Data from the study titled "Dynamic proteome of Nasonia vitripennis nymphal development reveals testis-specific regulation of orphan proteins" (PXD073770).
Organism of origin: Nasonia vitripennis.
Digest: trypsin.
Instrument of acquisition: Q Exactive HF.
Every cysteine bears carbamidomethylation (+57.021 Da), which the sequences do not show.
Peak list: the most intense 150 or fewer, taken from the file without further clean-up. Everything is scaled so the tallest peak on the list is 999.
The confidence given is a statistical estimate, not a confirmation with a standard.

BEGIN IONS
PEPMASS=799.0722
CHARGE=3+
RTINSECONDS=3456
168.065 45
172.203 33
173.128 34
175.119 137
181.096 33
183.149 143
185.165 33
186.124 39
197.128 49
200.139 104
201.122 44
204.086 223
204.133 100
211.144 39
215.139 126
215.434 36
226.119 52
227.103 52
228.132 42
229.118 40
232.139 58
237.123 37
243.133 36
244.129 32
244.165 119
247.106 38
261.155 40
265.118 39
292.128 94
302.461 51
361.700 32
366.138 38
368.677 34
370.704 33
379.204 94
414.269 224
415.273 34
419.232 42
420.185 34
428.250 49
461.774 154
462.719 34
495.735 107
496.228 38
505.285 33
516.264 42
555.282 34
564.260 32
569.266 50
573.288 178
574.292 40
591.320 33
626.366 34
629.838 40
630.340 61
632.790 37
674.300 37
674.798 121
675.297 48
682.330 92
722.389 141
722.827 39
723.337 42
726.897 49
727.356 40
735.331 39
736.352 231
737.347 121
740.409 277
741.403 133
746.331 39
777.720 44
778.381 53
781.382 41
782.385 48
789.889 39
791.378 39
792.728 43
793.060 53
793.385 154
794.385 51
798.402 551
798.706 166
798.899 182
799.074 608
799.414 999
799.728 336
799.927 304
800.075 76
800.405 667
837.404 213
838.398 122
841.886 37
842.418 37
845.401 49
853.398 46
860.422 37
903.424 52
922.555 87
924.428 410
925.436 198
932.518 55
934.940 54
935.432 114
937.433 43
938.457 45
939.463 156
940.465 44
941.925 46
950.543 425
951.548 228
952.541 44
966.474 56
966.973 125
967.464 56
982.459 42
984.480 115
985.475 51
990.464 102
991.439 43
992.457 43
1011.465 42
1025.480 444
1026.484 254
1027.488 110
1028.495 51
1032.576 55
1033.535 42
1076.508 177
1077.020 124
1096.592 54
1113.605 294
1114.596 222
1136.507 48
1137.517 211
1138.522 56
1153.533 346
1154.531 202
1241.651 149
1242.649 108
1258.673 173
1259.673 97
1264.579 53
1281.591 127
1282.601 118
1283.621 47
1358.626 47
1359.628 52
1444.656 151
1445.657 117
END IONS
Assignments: y(2) (204.133), y(4) (414.269), y(10) (1032.576), y(12) (1258.673), y(12) 2+ (629.838), y(17) 2+ (966.474), b(2) (265.118), b(7) (853.398), b(8) (990.464), b(8) 2+ (495.735), b(9) (1137.517), b(9) 2+ (569.266), b(11) 2+ (682.330), b(14) 2+ (841.886), b(16) 2+ (941.925), y(2)-H2O (186.124), y(12)-NH3 (1241.651), b(2)-H2O (247.106), b(17)-H2O 2+ (982.459), a(2) (237.123), precursor-NH3 3+ (793.385), y(4) 13C (415.273), y(12) 2+ 13C (630.340), y(17) 2+ 13C (966.973), b(9) 13C (1138.522), y(12)-NH3 13C (1242.649), y(12) 13C (1259.673)
Candidate peptides: {"YTAKPYEHFPEYGVAEVPIGK": "95%"}
Modifications: none | Mass error: +2.2 ppm | Explained intensity: 14% | Cleavages seen: 10 of 20 | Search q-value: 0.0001 | Source protein: 39S ribosomal protein L1, mitochondrial (A0A7M7LJM4) | Precursor neutral mass: 2394.195 Da | Residues the ladder does not order: Y1-T2, A3-K4, P5-E7, P10-E11, Y12-V14, A15-E16, P18-I19, G20-K21
Likely co-fragmented peptide: ELNLRNPIYQQTSTYGHFGR, charge 3, m/z 798.74; its peaks: y(1) (175.119), y(2) (232.139), b(2) (243.133), y(3) (379.204), y(4) (516.264), y(5) (573.288), y(6) (736.352), y(8) (924.428), b(8) (950.543), y(9) (1025.480), b(9) (1113.605), y(10) (1153.533), y(11) (1281.591), y(12) (1444.656)